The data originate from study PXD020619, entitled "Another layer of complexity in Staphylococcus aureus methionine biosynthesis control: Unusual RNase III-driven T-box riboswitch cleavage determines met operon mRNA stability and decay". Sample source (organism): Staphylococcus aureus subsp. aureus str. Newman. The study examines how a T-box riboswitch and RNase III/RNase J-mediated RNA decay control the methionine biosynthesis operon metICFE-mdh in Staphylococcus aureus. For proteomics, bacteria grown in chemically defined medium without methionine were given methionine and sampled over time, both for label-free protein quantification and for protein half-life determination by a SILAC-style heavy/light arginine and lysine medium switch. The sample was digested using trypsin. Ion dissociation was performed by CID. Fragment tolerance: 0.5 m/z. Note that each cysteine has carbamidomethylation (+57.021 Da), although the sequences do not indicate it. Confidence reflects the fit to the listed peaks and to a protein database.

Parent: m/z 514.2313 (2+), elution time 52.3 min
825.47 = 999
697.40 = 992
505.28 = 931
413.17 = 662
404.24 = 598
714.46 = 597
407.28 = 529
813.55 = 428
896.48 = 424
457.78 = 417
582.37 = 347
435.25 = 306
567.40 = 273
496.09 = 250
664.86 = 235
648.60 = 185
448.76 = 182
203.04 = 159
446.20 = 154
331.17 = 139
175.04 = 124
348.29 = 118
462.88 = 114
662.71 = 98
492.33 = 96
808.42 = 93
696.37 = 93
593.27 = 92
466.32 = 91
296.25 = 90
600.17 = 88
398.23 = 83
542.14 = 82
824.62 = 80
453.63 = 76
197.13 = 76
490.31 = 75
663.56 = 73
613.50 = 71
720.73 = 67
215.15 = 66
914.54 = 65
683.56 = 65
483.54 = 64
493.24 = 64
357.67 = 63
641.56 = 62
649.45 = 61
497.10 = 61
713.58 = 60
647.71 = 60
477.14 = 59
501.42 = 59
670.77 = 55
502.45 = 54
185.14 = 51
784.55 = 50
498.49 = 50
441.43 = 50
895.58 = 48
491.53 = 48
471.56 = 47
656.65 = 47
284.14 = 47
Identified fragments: 348.29 (y2 +YR[+10.0083]), 435.25 (y3 +S), 582.37 (y4 +F), 697.40 (y5 +D), 825.47 (y6 +Q), 413.17 (y6++), 896.48 (y7 +A), 448.76 (y7++), 203.04 (b2 +MA), 331.17 (b3 +Q), 446.20 (b4 +D), 593.27 (b5 +F), 808.42 (y6-NH3), 175.04 (a2), 505.28 (prec-H2O++)
Proposed sequence: MAQDFSYR[+10.0083] (prob. 99%)
Modifications: a heavy SILAC label on R8
Monoisotopic mass: 1026.4468 Da
Mass error: +1.2 ppm
Bond coverage: 6 of 7
Precursor neutral mass: 1026.448 Da